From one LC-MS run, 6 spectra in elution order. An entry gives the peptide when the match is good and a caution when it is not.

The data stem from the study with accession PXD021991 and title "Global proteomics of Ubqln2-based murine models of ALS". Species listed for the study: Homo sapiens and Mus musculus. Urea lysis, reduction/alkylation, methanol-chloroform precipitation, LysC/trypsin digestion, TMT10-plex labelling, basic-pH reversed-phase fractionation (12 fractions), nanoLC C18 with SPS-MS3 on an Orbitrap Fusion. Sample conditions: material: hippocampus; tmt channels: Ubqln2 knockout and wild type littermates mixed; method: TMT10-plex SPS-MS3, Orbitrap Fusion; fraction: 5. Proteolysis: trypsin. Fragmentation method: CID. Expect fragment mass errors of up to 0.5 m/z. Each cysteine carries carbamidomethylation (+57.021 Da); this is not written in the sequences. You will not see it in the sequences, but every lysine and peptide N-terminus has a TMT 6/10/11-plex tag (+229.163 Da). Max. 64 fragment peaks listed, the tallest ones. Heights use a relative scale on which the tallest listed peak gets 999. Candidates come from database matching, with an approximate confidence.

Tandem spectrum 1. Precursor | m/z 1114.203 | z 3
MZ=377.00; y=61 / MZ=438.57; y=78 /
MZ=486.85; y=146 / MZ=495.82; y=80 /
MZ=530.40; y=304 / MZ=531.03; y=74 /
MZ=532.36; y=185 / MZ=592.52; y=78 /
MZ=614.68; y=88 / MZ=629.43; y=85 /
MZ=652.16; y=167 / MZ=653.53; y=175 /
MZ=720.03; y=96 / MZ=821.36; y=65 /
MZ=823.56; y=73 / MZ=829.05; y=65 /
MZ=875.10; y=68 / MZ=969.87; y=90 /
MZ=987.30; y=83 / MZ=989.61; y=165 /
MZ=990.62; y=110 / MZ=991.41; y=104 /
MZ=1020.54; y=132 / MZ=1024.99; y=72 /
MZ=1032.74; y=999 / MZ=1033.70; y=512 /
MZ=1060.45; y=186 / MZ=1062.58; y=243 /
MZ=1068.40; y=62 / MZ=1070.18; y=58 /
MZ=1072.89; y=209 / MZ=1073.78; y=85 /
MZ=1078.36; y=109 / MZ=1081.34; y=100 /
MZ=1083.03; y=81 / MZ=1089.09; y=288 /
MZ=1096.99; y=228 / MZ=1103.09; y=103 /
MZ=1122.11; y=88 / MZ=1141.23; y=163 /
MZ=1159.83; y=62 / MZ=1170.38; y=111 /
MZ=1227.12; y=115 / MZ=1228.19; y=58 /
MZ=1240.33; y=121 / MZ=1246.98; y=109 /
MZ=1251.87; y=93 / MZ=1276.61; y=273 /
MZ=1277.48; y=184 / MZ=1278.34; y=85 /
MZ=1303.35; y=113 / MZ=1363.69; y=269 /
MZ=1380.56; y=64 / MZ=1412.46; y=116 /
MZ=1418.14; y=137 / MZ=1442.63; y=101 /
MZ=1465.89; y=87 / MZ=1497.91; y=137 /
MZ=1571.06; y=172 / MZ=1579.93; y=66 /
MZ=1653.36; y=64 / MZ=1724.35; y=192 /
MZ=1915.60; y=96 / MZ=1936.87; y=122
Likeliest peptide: ATNLAGETESVSDCADNVSEAPATSEQK via the M+1 peak, probability 90%
Backbone bonds with an ion: 7 of 27
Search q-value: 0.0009
Labelled peaks:
MZ=377.00; y=61; assignment=unknown / MZ=438.57; y=78; assignment=unknown /
MZ=486.85; y=146; assignment=unknown / MZ=495.82; y=80; assignment=unknown /
MZ=530.40; y=304; assignment=unknown / MZ=531.03; y=74; assignment=y8++ /
MZ=532.36; y=185; assignment=unknown / MZ=592.52; y=78; assignment=unknown /
MZ=614.68; y=88; assignment=unknown / MZ=629.43; y=85; assignment=b4+ /
MZ=652.16; y=167; assignment=unknown / MZ=653.53; y=175; assignment=unknown /
MZ=720.03; y=96; assignment=unknown / MZ=821.36; y=65; assignment=y5+ /
MZ=823.56; y=73; assignment=unknown / MZ=829.05; y=65; assignment=unknown /
MZ=875.10; y=68; assignment=unknown / MZ=969.87; y=90; assignment=unknown /
MZ=987.30; y=83; assignment=b8+ / MZ=989.61; y=165; assignment=y7+ /
MZ=990.62; y=110; assignment=y7+ isotope / MZ=991.41; y=104; assignment=unknown /
MZ=1020.54; y=132; assignment=unknown / MZ=1024.99; y=72; assignment=unknown /
MZ=1032.74; y=999; assignment=b18++ / MZ=1033.70; y=512; assignment=unknown /
MZ=1060.45; y=186; assignment=y8+ / MZ=1062.58; y=243; assignment=unknown /
MZ=1068.40; y=62; assignment=unknown / MZ=1070.18; y=58; assignment=unknown /
MZ=1072.89; y=209; assignment=unknown / MZ=1073.78; y=85; assignment=unknown /
MZ=1078.36; y=109; assignment=unknown / MZ=1081.34; y=100; assignment=unknown /
MZ=1083.03; y=81; assignment=unknown / MZ=1089.09; y=288; assignment=unknown /
MZ=1096.99; y=228; assignment=unknown / MZ=1103.09; y=103; assignment=unknown /
MZ=1122.11; y=88; assignment=unknown / MZ=1141.23; y=163; assignment=unknown /
MZ=1159.83; y=62; assignment=unknown / MZ=1170.38; y=111; assignment=unknown /
MZ=1227.12; y=115; assignment=unknown / MZ=1228.19; y=58; assignment=unknown /
MZ=1240.33; y=121; assignment=unknown / MZ=1246.98; y=109; assignment=unknown /
MZ=1251.87; y=93; assignment=unknown / MZ=1276.61; y=273; assignment=y10+ /
MZ=1277.48; y=184; assignment=y10+ isotope / MZ=1278.34; y=85; assignment=unknown /
MZ=1303.35; y=113; assignment=unknown / MZ=1363.69; y=269; assignment=unknown /
MZ=1380.56; y=64; assignment=unknown / MZ=1412.46; y=116; assignment=y25++ /
MZ=1418.14; y=137; assignment=unknown / MZ=1442.63; y=101; assignment=unknown /
MZ=1465.89; y=87; assignment=unknown / MZ=1497.91; y=137; assignment=unknown /
MZ=1571.06; y=172; assignment=unknown / MZ=1579.93; y=66; assignment=unknown /
MZ=1653.36; y=64; assignment=unknown / MZ=1724.35; y=192; assignment=unknown /
MZ=1915.60; y=96; assignment=unknown / MZ=1936.87; y=122; assignment=unknown

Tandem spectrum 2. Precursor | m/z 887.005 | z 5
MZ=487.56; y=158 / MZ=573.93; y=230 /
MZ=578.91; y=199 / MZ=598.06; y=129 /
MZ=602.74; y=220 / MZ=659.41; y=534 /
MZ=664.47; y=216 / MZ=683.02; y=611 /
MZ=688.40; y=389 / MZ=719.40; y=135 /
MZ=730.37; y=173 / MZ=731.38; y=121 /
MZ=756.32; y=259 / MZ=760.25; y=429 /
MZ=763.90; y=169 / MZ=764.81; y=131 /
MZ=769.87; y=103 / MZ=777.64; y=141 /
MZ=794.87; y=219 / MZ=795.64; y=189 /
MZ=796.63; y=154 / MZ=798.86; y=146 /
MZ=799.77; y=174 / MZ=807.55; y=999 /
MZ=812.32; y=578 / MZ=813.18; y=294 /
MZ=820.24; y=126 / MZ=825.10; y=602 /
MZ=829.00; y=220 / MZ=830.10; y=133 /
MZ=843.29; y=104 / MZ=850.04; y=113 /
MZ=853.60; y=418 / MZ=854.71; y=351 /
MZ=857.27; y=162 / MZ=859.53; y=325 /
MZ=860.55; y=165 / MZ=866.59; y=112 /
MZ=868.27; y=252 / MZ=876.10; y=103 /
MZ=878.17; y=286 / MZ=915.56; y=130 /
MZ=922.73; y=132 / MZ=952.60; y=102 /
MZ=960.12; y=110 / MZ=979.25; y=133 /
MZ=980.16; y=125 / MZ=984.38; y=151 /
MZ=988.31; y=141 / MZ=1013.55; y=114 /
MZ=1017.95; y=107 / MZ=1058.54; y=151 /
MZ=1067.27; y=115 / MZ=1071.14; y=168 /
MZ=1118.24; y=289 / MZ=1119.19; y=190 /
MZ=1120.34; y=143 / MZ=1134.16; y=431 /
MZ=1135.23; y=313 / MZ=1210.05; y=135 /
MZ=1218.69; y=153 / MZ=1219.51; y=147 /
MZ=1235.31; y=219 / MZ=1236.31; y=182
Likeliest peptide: NPHVQQAAQNAAMGAAQGAMNQPQTQYSATPNYTYSNEM(+15.99) via the M+2 peak, probability 75% / NPHVQQAAQNAAMGAAQGAM(+15.99)NQPQTQYSATPNYTYSNEM via the M+2 peak, probability 10% / NPHVQQAAQNAAM(+15.99)GAAQGAMNQPQTQYSATPNYTYSNEM via the M+2 peak, probability 5%
Labelled peaks, taking the likeliest candidate:
MZ=487.56; y=158; assignment=unknown / MZ=573.93; y=230; assignment=unknown /
MZ=578.91; y=199; assignment=unknown / MZ=598.06; y=129; assignment=unknown /
MZ=602.74; y=220; assignment=unknown / MZ=659.41; y=534; assignment=b10++ or y5+ /
MZ=664.47; y=216; assignment=unknown / MZ=683.02; y=611; assignment=unknown /
MZ=688.40; y=389; assignment=unknown / MZ=719.40; y=135; assignment=unknown /
MZ=730.37; y=173; assignment=b12++ / MZ=731.38; y=121; assignment=unknown /
MZ=756.32; y=259; assignment=unknown / MZ=760.25; y=429; assignment=y6+ /
MZ=763.90; y=169; assignment=unknown / MZ=764.81; y=131; assignment=unknown /
MZ=769.87; y=103; assignment=unknown / MZ=777.64; y=141; assignment=unknown /
MZ=794.87; y=219; assignment=unknown / MZ=795.64; y=189; assignment=unknown /
MZ=796.63; y=154; assignment=unknown / MZ=798.86; y=146; assignment=unknown /
MZ=799.77; y=174; assignment=unknown / MZ=807.55; y=999; assignment=unknown /
MZ=812.32; y=578; assignment=unknown / MZ=813.18; y=294; assignment=unknown /
MZ=820.24; y=126; assignment=unknown / MZ=825.10; y=602; assignment=unknown /
MZ=829.00; y=220; assignment=unknown / MZ=830.10; y=133; assignment=unknown /
MZ=843.29; y=104; assignment=unknown / MZ=850.04; y=113; assignment=unknown /
MZ=853.60; y=418; assignment=unknown / MZ=854.71; y=351; assignment=unknown /
MZ=857.27; y=162; assignment=unknown / MZ=859.53; y=325; assignment=unknown /
MZ=860.55; y=165; assignment=unknown / MZ=866.59; y=112; assignment=unknown /
MZ=868.27; y=252; assignment=unknown / MZ=876.10; y=103; assignment=unknown /
MZ=878.17; y=286; assignment=unknown / MZ=915.56; y=130; assignment=unknown /
MZ=922.73; y=132; assignment=unknown / MZ=952.60; y=102; assignment=unknown /
MZ=960.12; y=110; assignment=unknown / MZ=979.25; y=133; assignment=unknown /
MZ=980.16; y=125; assignment=unknown / MZ=984.38; y=151; assignment=unknown /
MZ=988.31; y=141; assignment=unknown / MZ=1013.55; y=114; assignment=unknown /
MZ=1017.95; y=107; assignment=unknown / MZ=1058.54; y=151; assignment=unknown /
MZ=1067.27; y=115; assignment=unknown / MZ=1071.14; y=168; assignment=unknown /
MZ=1118.24; y=289; assignment=unknown / MZ=1119.19; y=190; assignment=unknown /
MZ=1120.34; y=143; assignment=unknown / MZ=1134.16; y=431; assignment=y9+ /
MZ=1135.23; y=313; assignment=y9+ isotope / MZ=1210.05; y=135; assignment=b22++ /
MZ=1218.69; y=153; assignment=unknown / MZ=1219.51; y=147; assignment=unknown /
MZ=1235.31; y=219; assignment=y10+ / MZ=1236.31; y=182; assignment=y10+ isotope

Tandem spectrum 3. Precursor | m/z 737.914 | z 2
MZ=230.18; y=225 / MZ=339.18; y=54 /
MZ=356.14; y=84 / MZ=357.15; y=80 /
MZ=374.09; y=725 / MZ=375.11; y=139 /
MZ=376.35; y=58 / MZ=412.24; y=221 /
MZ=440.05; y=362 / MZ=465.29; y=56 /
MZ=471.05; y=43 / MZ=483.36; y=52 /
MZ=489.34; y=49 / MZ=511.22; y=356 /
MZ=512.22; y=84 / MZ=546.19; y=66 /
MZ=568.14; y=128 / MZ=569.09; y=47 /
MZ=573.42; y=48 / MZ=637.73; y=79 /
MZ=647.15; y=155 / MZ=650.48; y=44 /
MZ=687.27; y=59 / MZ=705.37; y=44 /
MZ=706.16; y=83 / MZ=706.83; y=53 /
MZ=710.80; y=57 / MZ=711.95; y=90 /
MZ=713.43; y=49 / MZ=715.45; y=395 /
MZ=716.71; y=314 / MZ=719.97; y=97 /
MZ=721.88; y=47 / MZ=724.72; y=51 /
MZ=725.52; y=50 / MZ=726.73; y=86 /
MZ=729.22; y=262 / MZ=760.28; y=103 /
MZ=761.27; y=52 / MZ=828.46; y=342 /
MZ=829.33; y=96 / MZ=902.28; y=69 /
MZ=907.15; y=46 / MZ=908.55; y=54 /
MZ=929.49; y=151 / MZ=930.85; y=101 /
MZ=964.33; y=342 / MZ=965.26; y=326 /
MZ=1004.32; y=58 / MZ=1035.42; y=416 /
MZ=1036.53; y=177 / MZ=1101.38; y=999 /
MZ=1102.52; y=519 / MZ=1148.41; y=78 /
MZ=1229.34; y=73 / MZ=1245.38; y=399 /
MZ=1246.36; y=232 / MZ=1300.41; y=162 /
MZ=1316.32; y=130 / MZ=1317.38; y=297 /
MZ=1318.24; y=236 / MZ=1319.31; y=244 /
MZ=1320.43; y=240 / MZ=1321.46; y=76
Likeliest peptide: PIAGFITGDQAR, probability 99%
Backbone bonds with an ion: 8 of 11
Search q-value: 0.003
Labelled peaks:
MZ=230.18; y=225; assignment=unknown / MZ=339.18; y=54; assignment=unknown /
MZ=356.14; y=84; assignment=y3-H2O+ / MZ=357.15; y=80; assignment=unknown /
MZ=374.09; y=725; assignment=y3+ / MZ=375.11; y=139; assignment=y3+ isotope /
MZ=376.35; y=58; assignment=unknown / MZ=412.24; y=221; assignment=a2+ /
MZ=440.05; y=362; assignment=b2+ / MZ=465.29; y=56; assignment=unknown /
MZ=471.05; y=43; assignment=y4-H2O+ / MZ=483.36; y=52; assignment=a3+ /
MZ=489.34; y=49; assignment=unknown / MZ=511.22; y=356; assignment=b3+ /
MZ=512.22; y=84; assignment=b3+ isotope / MZ=546.19; y=66; assignment=y5+ /
MZ=568.14; y=128; assignment=b4+ / MZ=569.09; y=47; assignment=b4+ isotope /
MZ=573.42; y=48; assignment=unknown / MZ=637.73; y=79; assignment=unknown /
MZ=647.15; y=155; assignment=y6+ / MZ=650.48; y=44; assignment=unknown /
MZ=687.27; y=59; assignment=a5+ / MZ=705.37; y=44; assignment=unknown /
MZ=706.16; y=83; assignment=unknown / MZ=706.83; y=53; assignment=unknown /
MZ=710.80; y=57; assignment=unknown / MZ=711.95; y=90; assignment=unknown /
MZ=713.43; y=49; assignment=unknown / MZ=715.45; y=395; assignment=b5+ /
MZ=716.71; y=314; assignment=unknown / MZ=719.97; y=97; assignment=unknown /
MZ=721.88; y=47; assignment=unknown / MZ=724.72; y=51; assignment=unknown /
MZ=725.52; y=50; assignment=unknown / MZ=726.73; y=86; assignment=unknown /
MZ=729.22; y=262; assignment=unknown / MZ=760.28; y=103; assignment=y7+ /
MZ=761.27; y=52; assignment=y7+ isotope / MZ=828.46; y=342; assignment=b6+ /
MZ=829.33; y=96; assignment=b6+ isotope / MZ=902.28; y=69; assignment=unknown /
MZ=907.15; y=46; assignment=unknown / MZ=908.55; y=54; assignment=unknown /
MZ=929.49; y=151; assignment=b7+ / MZ=930.85; y=101; assignment=unknown /
MZ=964.33; y=342; assignment=y9+ / MZ=965.26; y=326; assignment=unknown /
MZ=1004.32; y=58; assignment=unknown / MZ=1035.42; y=416; assignment=y10+ /
MZ=1036.53; y=177; assignment=y10+ isotope / MZ=1101.38; y=999; assignment=b9+ /
MZ=1102.52; y=519; assignment=b9+ isotope / MZ=1148.41; y=78; assignment=y11+ /
MZ=1229.34; y=73; assignment=unknown / MZ=1245.38; y=399; assignment=unknown /
MZ=1246.36; y=232; assignment=unknown / MZ=1300.41; y=162; assignment=unknown /
MZ=1316.32; y=130; assignment=unknown / MZ=1317.38; y=297; assignment=unknown /
MZ=1318.24; y=236; assignment=unknown / MZ=1319.31; y=244; assignment=unknown /
MZ=1320.43; y=240; assignment=unknown / MZ=1321.46; y=76; assignment=unknown

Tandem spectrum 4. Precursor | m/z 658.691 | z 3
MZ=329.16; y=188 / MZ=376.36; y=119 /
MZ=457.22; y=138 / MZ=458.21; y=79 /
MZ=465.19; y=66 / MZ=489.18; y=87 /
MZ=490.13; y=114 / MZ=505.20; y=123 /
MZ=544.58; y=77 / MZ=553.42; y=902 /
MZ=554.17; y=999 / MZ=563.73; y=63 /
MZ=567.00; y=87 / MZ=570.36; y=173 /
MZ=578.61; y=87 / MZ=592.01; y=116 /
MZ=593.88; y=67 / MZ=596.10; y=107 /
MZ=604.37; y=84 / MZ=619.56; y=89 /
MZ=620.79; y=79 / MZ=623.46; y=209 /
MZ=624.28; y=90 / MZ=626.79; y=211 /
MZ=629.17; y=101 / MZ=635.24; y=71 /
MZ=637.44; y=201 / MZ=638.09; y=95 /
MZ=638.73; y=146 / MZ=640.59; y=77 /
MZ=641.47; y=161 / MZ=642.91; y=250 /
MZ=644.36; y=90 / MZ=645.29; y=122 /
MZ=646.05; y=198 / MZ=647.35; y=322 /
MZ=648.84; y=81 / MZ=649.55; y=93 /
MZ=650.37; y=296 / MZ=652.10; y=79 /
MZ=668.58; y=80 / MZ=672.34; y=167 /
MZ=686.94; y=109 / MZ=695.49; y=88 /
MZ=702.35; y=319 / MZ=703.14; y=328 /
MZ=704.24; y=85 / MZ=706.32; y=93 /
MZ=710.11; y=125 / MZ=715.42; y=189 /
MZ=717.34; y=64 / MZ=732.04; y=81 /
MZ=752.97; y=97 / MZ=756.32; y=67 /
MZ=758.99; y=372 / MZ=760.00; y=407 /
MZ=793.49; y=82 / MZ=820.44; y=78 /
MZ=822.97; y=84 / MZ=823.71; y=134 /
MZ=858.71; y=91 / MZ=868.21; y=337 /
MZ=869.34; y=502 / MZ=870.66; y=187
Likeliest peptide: EPDEPAPPEVLLQPGR via the M+1 peak, probability 99%
Backbone bonds with an ion: 5 of 15
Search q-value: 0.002
Labelled peaks:
MZ=329.16; y=188; assignment=y3+ / MZ=376.36; y=119; assignment=unknown /
MZ=457.22; y=138; assignment=y4+ / MZ=458.21; y=79; assignment=unknown /
MZ=465.19; y=66; assignment=unknown / MZ=489.18; y=87; assignment=unknown /
MZ=490.13; y=114; assignment=unknown / MZ=505.20; y=123; assignment=unknown /
MZ=544.58; y=77; assignment=unknown / MZ=553.42; y=902; assignment=y10++ /
MZ=554.17; y=999; assignment=unknown / MZ=563.73; y=63; assignment=unknown /
MZ=567.00; y=87; assignment=unknown / MZ=570.36; y=173; assignment=y5+ /
MZ=578.61; y=87; assignment=unknown / MZ=592.01; y=116; assignment=unknown /
MZ=593.88; y=67; assignment=unknown / MZ=596.10; y=107; assignment=unknown /
MZ=604.37; y=84; assignment=unknown / MZ=619.56; y=89; assignment=unknown /
MZ=620.79; y=79; assignment=unknown / MZ=623.46; y=209; assignment=unknown /
MZ=624.28; y=90; assignment=unknown / MZ=626.79; y=211; assignment=unknown /
MZ=629.17; y=101; assignment=unknown / MZ=635.24; y=71; assignment=unknown /
MZ=637.44; y=201; assignment=unknown / MZ=638.09; y=95; assignment=unknown /
MZ=638.73; y=146; assignment=unknown / MZ=640.59; y=77; assignment=unknown /
MZ=641.47; y=161; assignment=unknown / MZ=642.91; y=250; assignment=unknown /
MZ=644.36; y=90; assignment=unknown / MZ=645.29; y=122; assignment=unknown /
MZ=646.05; y=198; assignment=b10++ / MZ=647.35; y=322; assignment=unknown /
MZ=648.84; y=81; assignment=unknown / MZ=649.55; y=93; assignment=unknown /
MZ=650.37; y=296; assignment=unknown / MZ=652.10; y=79; assignment=unknown /
MZ=668.58; y=80; assignment=unknown / MZ=672.34; y=167; assignment=unknown /
MZ=686.94; y=109; assignment=unknown / MZ=695.49; y=88; assignment=unknown /
MZ=702.35; y=319; assignment=b11++ or y13++ / MZ=703.14; y=328; assignment=unknown /
MZ=704.24; y=85; assignment=unknown / MZ=706.32; y=93; assignment=unknown /
MZ=710.11; y=125; assignment=unknown / MZ=715.42; y=189; assignment=unknown /
MZ=717.34; y=64; assignment=unknown / MZ=732.04; y=81; assignment=unknown /
MZ=752.97; y=97; assignment=unknown / MZ=756.32; y=67; assignment=unknown /
MZ=758.99; y=372; assignment=b12++ / MZ=760.00; y=407; assignment=unknown /
MZ=793.49; y=82; assignment=unknown / MZ=820.44; y=78; assignment=unknown /
MZ=822.97; y=84; assignment=b13++ / MZ=823.71; y=134; assignment=unknown /
MZ=858.71; y=91; assignment=unknown / MZ=868.21; y=337; assignment=b6+ /
MZ=869.34; y=502; assignment=unknown / MZ=870.66; y=187; assignment=unknown

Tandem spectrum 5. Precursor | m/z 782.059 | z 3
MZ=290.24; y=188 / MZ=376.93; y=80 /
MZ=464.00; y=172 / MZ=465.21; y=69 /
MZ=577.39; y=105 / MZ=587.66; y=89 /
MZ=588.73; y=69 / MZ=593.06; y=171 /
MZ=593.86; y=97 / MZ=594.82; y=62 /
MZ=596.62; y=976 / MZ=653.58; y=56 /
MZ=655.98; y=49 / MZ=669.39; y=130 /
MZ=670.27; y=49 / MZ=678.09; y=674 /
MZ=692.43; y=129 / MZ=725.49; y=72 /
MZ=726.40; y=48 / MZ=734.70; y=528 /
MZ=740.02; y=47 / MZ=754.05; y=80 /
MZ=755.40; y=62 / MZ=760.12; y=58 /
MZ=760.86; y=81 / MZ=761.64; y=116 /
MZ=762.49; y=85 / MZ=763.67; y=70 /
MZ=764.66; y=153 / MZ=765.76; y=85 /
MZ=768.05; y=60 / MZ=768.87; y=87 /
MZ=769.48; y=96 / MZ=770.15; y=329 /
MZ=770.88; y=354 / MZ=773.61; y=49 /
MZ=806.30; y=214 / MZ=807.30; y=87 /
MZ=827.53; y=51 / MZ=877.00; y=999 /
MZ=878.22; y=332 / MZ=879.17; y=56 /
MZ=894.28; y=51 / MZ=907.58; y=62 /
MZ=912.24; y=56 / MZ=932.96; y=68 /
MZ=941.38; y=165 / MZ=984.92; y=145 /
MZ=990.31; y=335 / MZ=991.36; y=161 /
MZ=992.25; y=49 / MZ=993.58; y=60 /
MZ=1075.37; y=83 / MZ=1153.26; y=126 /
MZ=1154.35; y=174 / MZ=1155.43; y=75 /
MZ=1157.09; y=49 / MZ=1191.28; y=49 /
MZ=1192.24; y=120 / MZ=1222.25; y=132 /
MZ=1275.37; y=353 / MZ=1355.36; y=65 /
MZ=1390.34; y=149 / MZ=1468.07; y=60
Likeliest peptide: FVSQTN(+0.98)GNLYIANVESSDR, probability 95%
Backbone bonds with an ion: 6 of 18
Labelled peaks:
MZ=290.24; y=188; assignment=unknown / MZ=376.93; y=80; assignment=unknown /
MZ=464.00; y=172; assignment=y4+ / MZ=465.21; y=69; assignment=unknown /
MZ=577.39; y=105; assignment=y10++ / MZ=587.66; y=89; assignment=b9-H2O++ or b9-NH3++ /
MZ=588.73; y=69; assignment=unknown / MZ=593.06; y=171; assignment=y5+ /
MZ=593.86; y=97; assignment=unknown / MZ=594.82; y=62; assignment=unknown /
MZ=596.62; y=976; assignment=b9++ / MZ=653.58; y=56; assignment=unknown /
MZ=655.98; y=49; assignment=unknown / MZ=669.39; y=130; assignment=unknown /
MZ=670.27; y=49; assignment=unknown / MZ=678.09; y=674; assignment=b10++ /
MZ=692.43; y=129; assignment=unknown / MZ=725.49; y=72; assignment=unknown /
MZ=726.40; y=48; assignment=unknown / MZ=734.70; y=528; assignment=b11++ /
MZ=740.02; y=47; assignment=unknown / MZ=754.05; y=80; assignment=unknown /
MZ=755.40; y=62; assignment=unknown / MZ=760.12; y=58; assignment=unknown /
MZ=760.86; y=81; assignment=b12-H2O++ / MZ=761.64; y=116; assignment=unknown /
MZ=762.49; y=85; assignment=unknown / MZ=763.67; y=70; assignment=unknown /
MZ=764.66; y=153; assignment=unknown / MZ=765.76; y=85; assignment=unknown /
MZ=768.05; y=60; assignment=unknown / MZ=768.87; y=87; assignment=unknown /
MZ=769.48; y=96; assignment=unknown / MZ=770.15; y=329; assignment=b12++ /
MZ=770.88; y=354; assignment=unknown / MZ=773.61; y=49; assignment=unknown /
MZ=806.30; y=214; assignment=y7+ / MZ=807.30; y=87; assignment=y7+ isotope /
MZ=827.53; y=51; assignment=unknown / MZ=877.00; y=999; assignment=unknown /
MZ=878.22; y=332; assignment=unknown / MZ=879.17; y=56; assignment=unknown /
MZ=894.28; y=51; assignment=unknown / MZ=907.58; y=62; assignment=unknown /
MZ=912.24; y=56; assignment=unknown / MZ=932.96; y=68; assignment=unknown /
MZ=941.38; y=165; assignment=b15++ / MZ=984.92; y=145; assignment=y18++ or b16++ /
MZ=990.31; y=335; assignment=y9+ / MZ=991.36; y=161; assignment=y9+ isotope /
MZ=992.25; y=49; assignment=unknown / MZ=993.58; y=60; assignment=unknown /
MZ=1075.37; y=83; assignment=unknown / MZ=1153.26; y=126; assignment=y10+ /
MZ=1154.35; y=174; assignment=unknown / MZ=1155.43; y=75; assignment=unknown /
MZ=1157.09; y=49; assignment=unknown / MZ=1191.28; y=49; assignment=b9+ /
MZ=1192.24; y=120; assignment=unknown / MZ=1222.25; y=132; assignment=unknown /
MZ=1275.37; y=353; assignment=unknown / MZ=1355.36; y=65; assignment=unknown /
MZ=1390.34; y=149; assignment=unknown / MZ=1468.07; y=60; assignment=unknown

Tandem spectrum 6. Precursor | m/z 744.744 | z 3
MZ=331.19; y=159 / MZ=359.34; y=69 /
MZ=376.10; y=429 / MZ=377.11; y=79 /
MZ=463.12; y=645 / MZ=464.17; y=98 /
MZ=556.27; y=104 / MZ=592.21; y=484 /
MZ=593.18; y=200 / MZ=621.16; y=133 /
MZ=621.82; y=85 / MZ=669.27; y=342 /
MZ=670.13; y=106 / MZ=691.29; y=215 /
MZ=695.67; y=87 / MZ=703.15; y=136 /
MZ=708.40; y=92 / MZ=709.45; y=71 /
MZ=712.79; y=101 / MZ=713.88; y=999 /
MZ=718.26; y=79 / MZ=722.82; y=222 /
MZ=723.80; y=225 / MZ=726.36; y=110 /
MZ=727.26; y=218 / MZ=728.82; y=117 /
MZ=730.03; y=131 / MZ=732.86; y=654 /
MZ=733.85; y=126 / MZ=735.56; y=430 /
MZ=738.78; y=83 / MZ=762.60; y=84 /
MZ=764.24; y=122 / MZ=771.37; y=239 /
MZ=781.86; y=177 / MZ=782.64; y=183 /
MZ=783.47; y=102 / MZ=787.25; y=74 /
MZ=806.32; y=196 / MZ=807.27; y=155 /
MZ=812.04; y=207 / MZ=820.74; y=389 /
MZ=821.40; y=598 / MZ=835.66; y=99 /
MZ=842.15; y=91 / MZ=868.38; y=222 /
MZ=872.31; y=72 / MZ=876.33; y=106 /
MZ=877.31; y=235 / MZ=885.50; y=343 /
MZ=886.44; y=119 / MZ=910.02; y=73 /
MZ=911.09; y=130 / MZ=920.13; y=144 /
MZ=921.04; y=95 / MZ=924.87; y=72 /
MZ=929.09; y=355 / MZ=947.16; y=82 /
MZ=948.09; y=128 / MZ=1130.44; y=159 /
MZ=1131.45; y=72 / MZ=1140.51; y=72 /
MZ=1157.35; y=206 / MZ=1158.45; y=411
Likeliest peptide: AAALLLQN(+0.98)DTNADVESK, probability 65% / AAALLLQ(+0.98)NDTNADVESK, probability 20% / AAALLLQNDTN(+0.98)ADVESK, probability 10%
Labelled peaks, taking the likeliest candidate:
MZ=331.19; y=159; assignment=unknown / MZ=359.34; y=69; assignment=unknown /
MZ=376.10; y=429; assignment=y1+ / MZ=377.11; y=79; assignment=y1+ isotope /
MZ=463.12; y=645; assignment=y2+ / MZ=464.17; y=98; assignment=y2+ isotope /
MZ=556.27; y=104; assignment=b4+ / MZ=592.21; y=484; assignment=y3+ /
MZ=593.18; y=200; assignment=y3+ isotope / MZ=621.16; y=133; assignment=b10++ /
MZ=621.82; y=85; assignment=unknown / MZ=669.27; y=342; assignment=b5+ /
MZ=670.13; y=106; assignment=b5+ isotope / MZ=691.29; y=215; assignment=y4+ /
MZ=695.67; y=87; assignment=unknown / MZ=703.15; y=136; assignment=unknown /
MZ=708.40; y=92; assignment=unknown / MZ=709.45; y=71; assignment=unknown /
MZ=712.79; y=101; assignment=unknown / MZ=713.88; y=999; assignment=b12++ /
MZ=718.26; y=79; assignment=unknown / MZ=722.82; y=222; assignment=unknown /
MZ=723.80; y=225; assignment=unknown / MZ=726.36; y=110; assignment=unknown /
MZ=727.26; y=218; assignment=unknown / MZ=728.82; y=117; assignment=unknown /
MZ=730.03; y=131; assignment=unknown / MZ=732.86; y=654; assignment=unknown /
MZ=733.85; y=126; assignment=unknown / MZ=735.56; y=430; assignment=unknown /
MZ=738.78; y=83; assignment=p-H2O+++ / MZ=762.60; y=84; assignment=unknown /
MZ=764.24; y=122; assignment=unknown / MZ=771.37; y=239; assignment=b13++ /
MZ=781.86; y=177; assignment=unknown / MZ=782.64; y=183; assignment=unknown /
MZ=783.47; y=102; assignment=unknown / MZ=787.25; y=74; assignment=unknown /
MZ=806.32; y=196; assignment=y5+ / MZ=807.27; y=155; assignment=unknown /
MZ=812.04; y=207; assignment=b14-H2O++ / MZ=820.74; y=389; assignment=unknown /
MZ=821.40; y=598; assignment=b14++ / MZ=835.66; y=99; assignment=unknown /
MZ=842.15; y=91; assignment=unknown / MZ=868.38; y=222; assignment=unknown /
MZ=872.31; y=72; assignment=unknown / MZ=876.33; y=106; assignment=b15-H2O++ /
MZ=877.31; y=235; assignment=y6+ / MZ=885.50; y=343; assignment=b15++ /
MZ=886.44; y=119; assignment=unknown / MZ=910.02; y=73; assignment=unknown /
MZ=911.09; y=130; assignment=unknown / MZ=920.13; y=144; assignment=unknown /
MZ=921.04; y=95; assignment=unknown / MZ=924.87; y=72; assignment=unknown /
MZ=929.09; y=355; assignment=b16++ / MZ=947.16; y=82; assignment=unknown /
MZ=948.09; y=128; assignment=unknown / MZ=1130.44; y=159; assignment=unknown /
MZ=1131.45; y=72; assignment=unknown / MZ=1140.51; y=72; assignment=b9+ /
MZ=1157.35; y=206; assignment=unknown / MZ=1158.45; y=411; assignment=unknown